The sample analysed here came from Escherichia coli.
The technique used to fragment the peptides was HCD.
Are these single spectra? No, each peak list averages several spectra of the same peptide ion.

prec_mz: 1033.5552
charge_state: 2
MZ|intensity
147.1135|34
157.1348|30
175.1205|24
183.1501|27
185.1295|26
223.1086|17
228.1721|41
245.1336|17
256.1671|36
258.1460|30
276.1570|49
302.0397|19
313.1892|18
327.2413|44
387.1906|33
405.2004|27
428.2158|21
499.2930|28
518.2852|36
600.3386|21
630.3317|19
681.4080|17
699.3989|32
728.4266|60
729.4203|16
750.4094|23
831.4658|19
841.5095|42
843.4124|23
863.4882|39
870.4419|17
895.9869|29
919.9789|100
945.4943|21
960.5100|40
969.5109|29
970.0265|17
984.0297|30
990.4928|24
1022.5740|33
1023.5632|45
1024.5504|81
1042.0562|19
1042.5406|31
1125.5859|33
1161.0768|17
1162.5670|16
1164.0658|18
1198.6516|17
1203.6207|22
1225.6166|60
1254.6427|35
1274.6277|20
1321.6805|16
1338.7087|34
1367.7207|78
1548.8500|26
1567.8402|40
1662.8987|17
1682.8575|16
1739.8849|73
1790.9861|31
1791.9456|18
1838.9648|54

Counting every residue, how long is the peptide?
18 amino acid residues.

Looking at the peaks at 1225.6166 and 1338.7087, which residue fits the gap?
The match is leucine or isoleucine (L/I): gap 113.0921, residue mass 113.0841.

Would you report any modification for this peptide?
Modified: yes (a sodium ion in place of a proton on D11).

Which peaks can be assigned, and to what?
- 147.1135: y1 +K
- 276.1570: y2 +E
- 405.2004: y3 +E
- 518.2852: y4 +L
- 728.4266: y6 +PL
- 841.5095: y7 +L
- 1125.5859: y9 +FD[Cation:Na]
- 1254.6427: y10 +E
- 1367.7207: y11 +I
- 1567.8402: y13 +TV
- 1682.8575: y14 +D
- 1739.8849: y15 +G
- 870.4419: y15(2+)
- 1838.9648: y16 +V
- 919.9789: y16(2+)
- 984.0297: y17(2+) +K
- 228.1721: b2 +VK
- 327.2413: b3 +V
- 499.2930: b5 +GD
- 600.3386: b6 +T
- 1225.6166: b11
- 1338.7087: b12 +L
- 1548.8500: b14 +PL
- 831.4658: b15(2+) +L
- 1790.9861: b16 +E
- 895.9869: b16(2+)
- 960.5100: b17(2+) +E
- 258.1460: y2-H2O
- 387.1906: y3-H2O
- 1321.6805: b12-NH3
- 1024.5504: precursor-H2O(2+)
- 729.4203: y6 isotope

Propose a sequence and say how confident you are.
VKVGDTVIEFDLPLLEEK with a sodium ion in place of a proton (+21.982 Da) (unlocalised)
Confidence in the match: very strong

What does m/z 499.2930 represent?
That peak, m/z 499.2930, is b5: the first 5 residues (VKVGD), charge 1+.